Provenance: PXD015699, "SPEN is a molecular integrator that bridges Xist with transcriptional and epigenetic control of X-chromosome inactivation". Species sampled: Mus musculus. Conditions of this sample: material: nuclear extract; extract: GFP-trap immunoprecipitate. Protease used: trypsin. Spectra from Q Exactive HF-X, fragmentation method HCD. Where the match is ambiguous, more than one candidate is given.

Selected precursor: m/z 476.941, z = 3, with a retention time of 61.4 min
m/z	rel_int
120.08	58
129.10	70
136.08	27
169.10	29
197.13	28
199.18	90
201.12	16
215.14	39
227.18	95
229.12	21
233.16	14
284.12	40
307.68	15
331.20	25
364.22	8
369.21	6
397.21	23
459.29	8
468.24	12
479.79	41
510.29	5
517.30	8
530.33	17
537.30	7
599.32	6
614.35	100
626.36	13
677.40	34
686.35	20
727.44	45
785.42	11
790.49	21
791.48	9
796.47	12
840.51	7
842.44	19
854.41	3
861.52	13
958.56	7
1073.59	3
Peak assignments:
| m/z | ion |
|---|---|
| 120.08 | imm(F) |
| 129.10 | y1-H2O+ |
| 215.14 | a2+ |
| 284.12 | int(DPA) |
| 331.20 | y3+ |
| 397.21 | int(IDPA) |
| 459.29 | y4+ |
| 479.79 | y9++ |
| 530.33 | y5+ |
| 537.30 | y10++ |
| 677.40 | y6+ |
| 790.49 | y7+ |
| 861.52 | y8+ |
| 958.56 | y9+ |
| 1073.59 | y10+ |
Putative peptide: ELIDPALFAKPSK
Confidence: high
Mods: none
Share of listed intensity explained: 40%
Protein match: Splicing regulator SDE2 (Sde2, Q8K1J5)
Protein positions: 432-444
Protein's organism: Mus musculus
Neutral mass: 1427.801 Da